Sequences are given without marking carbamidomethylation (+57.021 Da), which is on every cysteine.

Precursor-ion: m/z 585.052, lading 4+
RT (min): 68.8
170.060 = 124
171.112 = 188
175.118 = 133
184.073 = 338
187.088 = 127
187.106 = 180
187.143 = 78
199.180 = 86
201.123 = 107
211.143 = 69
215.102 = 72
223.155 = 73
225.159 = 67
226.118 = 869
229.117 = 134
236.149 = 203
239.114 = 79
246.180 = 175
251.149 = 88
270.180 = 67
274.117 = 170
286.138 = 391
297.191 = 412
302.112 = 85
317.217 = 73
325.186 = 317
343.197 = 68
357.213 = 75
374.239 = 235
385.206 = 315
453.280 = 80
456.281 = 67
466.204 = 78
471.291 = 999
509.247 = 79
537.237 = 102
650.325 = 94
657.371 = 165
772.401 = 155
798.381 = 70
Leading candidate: VGLDVAEAQHLFDGLDWPGAVK
Conf.: 0.90
Competing matches: none close
Mods: none
Formula: C107H161N27O32
Monoisotopic mass: 2336.1801 Da
Matched intensity: 56%
Bonds covered: 8 of 21
Order taken from the database: V1-L3, V5-L15, V21-K22
What each peak is: 226.12 internal PGA, 236.15 y(5)++, 246.18 y(2), 270.18 b(3), 286.14 internal GLD, 317.22 y(3), 325.19 internal PGAV, 357.21 y(4)-NH3, 374.24 y(4), 385.21 b(4), 466.20 internal EAQH, 471.29 y(5), 657.37 y(6), 772.40 y(7)

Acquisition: The sample was digested using trypsin. The data were collected using HCD fragmentation.